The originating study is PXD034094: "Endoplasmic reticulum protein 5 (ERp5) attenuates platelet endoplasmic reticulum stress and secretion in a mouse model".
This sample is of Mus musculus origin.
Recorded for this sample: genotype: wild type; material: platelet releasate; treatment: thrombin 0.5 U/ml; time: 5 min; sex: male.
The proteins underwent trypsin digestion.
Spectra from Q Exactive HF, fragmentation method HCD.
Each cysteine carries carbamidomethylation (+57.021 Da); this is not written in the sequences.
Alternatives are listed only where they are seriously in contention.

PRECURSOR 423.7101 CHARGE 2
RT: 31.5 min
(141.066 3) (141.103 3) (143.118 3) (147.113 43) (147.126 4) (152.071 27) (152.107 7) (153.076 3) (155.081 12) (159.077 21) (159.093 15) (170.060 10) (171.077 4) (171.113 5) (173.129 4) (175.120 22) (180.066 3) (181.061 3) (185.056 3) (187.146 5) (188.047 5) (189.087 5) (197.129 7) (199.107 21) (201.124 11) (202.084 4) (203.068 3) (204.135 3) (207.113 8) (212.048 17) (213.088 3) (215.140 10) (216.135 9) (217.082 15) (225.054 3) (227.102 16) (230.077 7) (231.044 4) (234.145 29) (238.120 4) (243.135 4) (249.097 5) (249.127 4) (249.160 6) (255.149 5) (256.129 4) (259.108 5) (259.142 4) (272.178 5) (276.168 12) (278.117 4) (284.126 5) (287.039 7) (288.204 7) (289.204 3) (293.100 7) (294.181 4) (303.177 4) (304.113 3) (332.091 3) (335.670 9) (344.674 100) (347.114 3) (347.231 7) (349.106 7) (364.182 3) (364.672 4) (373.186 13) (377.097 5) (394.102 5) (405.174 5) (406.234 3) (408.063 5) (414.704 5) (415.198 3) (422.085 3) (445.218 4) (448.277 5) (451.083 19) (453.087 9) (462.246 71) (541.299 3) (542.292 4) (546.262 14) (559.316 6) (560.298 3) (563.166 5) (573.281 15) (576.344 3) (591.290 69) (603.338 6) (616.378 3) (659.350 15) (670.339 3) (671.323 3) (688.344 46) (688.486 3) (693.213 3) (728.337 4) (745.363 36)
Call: TGPEWTR (99%)
Modified residues: none | Share of listed intensity explained: 51% | Bonds covered: 6 of 6 | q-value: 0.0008 | Neutral mass: 845.406 Da | Stretches of unproven order: none
Ions assigned: 344.674 = y5(2+), 462.246 = y3, 591.290 = y4, 688.344 = y5, 745.363 = y6, 175.120 = y1, 159.077 = b2, 199.107 = int. PE-CO, 227.102 = int. PE, 573.281 = y4-H2O, 159.093 = immonium W, 373.186 = y6(2+), 276.168 = y2, 155.081 = int. GP, 335.670 = y5-H2O(2+), 414.704 = parent-H2O(2+), 284.126 = int. GPE, 259.142 = y2-NH3, 445.218 = y3-NH3, 256.129 = b3, 728.337 = y6-NH3, 364.672 = y6-NH3(2+), 238.120 = b3-H2O, 364.182 = y6-H2O(2+), 415.198 = parent-NH3(2+), 141.066 = b2-H2O